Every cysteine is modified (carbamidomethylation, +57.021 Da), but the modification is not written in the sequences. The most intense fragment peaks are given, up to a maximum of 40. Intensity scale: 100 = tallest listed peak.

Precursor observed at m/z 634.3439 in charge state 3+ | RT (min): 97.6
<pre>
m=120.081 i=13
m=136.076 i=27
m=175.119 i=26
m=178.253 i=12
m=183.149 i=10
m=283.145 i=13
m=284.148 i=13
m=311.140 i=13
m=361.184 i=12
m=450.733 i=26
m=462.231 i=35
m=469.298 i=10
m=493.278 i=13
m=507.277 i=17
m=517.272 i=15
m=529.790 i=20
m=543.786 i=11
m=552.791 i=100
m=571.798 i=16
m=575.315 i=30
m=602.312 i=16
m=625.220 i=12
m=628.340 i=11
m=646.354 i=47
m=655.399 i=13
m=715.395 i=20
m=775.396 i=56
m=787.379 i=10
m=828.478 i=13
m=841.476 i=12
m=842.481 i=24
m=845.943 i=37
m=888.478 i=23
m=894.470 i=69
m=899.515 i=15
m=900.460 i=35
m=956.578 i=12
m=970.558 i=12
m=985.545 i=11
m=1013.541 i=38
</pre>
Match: LPGDRPYTLLEALTADR - 0.99
Calculated mass: 1900.0054 Da
Intensity explained: 56%
Bonds covered: 10 of 16
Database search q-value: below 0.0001
Residues the ladder does not order: G3-T8, A15-D16
Interpreted peaks:
<pre>
m=120.081 i=13 "n/a"
m=136.076 i=27 "imm(Y)"
m=175.119 i=26 "y_1"
m=178.253 i=12 "n/a"
m=183.149 i=10 "a_2"
m=283.145 i=13 "n/a"
m=284.148 i=13 "n/a"
m=311.140 i=13 "n/a"
m=361.184 i=12 "y_3"
m=450.733 i=26 "b_8++"
m=462.231 i=35 "y_4"
m=469.298 i=10 "n/a"
m=493.278 i=13 "n/a"
m=507.277 i=17 "b_9++"
m=517.272 i=15 "n/a"
m=529.790 i=20 "n/a"
m=543.786 i=11 "n/a"
m=552.791 i=100 "n/a"
m=571.798 i=16 "n/a"
m=575.315 i=30 "y_5"
m=602.312 i=16 "n/a"
m=625.220 i=12 "n/a"
m=628.340 i=11 "b_11++"
m=646.354 i=47 "y_6"
m=655.399 i=13 "n/a"
m=715.395 i=20 "n/a"
m=775.396 i=56 "y_7"
m=787.379 i=10 "n/a"
m=828.478 i=13 "n/a"
m=841.476 i=12 "n/a"
m=842.481 i=24 "n/a"
m=845.943 i=37 "y_15++"
m=888.478 i=23 "y_8"
m=894.470 i=69 "y_16++"
m=899.515 i=15 "n/a"
m=900.460 i=35 "b_8"
m=956.578 i=12 "n/a"
m=970.558 i=12 "n/a"
m=985.545 i=11 "a_9"
m=1013.541 i=38 "b_9"
</pre>
Probable co-eluting peptide: LALAAILAMQPR (2+, m/z 634.38): y_5 602.31, y_6 715.40, y_7 828.48, y_8 899.52, y_9 970.56

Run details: In terms of species, the sample is from Moorella thermoacetica ATCC 39073. The protease used was trypsin. The fragmentation method was HCD, and the measurements were made on Orbitrap Fusion Lumos.